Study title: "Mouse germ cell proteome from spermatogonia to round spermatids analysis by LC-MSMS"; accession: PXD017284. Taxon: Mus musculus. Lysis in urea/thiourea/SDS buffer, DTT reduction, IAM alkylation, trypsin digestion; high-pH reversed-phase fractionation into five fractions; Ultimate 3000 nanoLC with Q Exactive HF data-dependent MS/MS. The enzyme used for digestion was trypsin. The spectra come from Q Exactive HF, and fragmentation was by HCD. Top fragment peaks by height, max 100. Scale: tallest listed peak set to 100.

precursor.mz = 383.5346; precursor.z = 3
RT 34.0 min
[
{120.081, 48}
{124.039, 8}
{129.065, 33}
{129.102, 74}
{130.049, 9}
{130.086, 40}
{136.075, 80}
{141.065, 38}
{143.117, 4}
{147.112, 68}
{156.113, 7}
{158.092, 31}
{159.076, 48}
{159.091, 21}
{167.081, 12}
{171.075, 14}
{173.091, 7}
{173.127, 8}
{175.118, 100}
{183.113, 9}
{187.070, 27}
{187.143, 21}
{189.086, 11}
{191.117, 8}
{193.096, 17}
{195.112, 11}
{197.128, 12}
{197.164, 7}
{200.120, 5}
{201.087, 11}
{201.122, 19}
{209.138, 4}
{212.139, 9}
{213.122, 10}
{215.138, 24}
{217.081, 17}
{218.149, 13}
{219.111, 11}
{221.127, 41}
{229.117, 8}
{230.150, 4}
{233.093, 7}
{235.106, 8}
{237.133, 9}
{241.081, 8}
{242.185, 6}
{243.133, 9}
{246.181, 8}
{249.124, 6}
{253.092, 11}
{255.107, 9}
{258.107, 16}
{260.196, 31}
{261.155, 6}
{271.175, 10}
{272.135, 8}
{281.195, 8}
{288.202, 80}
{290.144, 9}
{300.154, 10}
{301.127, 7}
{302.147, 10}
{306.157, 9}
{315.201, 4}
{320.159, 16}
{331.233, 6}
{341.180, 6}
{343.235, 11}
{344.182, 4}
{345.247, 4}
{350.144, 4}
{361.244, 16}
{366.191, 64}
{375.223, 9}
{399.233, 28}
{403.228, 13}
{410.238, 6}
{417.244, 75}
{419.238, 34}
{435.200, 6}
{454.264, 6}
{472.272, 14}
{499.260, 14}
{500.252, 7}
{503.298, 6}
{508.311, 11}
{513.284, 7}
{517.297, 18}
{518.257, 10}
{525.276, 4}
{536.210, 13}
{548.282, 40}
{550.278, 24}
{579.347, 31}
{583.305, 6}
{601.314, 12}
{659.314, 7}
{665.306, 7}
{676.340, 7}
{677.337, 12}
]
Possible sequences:
1) KTLEEMELR - 99%
Calculated monoisotopic mass: 1147.5907 Da
Precursor neutral mass: 1147.582 Da
Fragment annotation:
175.118  y1
288.202  y2
417.244  y3
548.282  y4
158.092  y1-NH3
399.233  y3-H2O
472.272  b4
601.314  b5
677.337  y5
343.235  b3
213.122  b2-NH3
271.175  y2-NH3
212.139  b2-H2O
659.314  y5-H2O
583.305  b5-H2O
454.264  b4-H2O
200.120  y3-H2O²⁺
344.182  int(TLE)
230.150  b2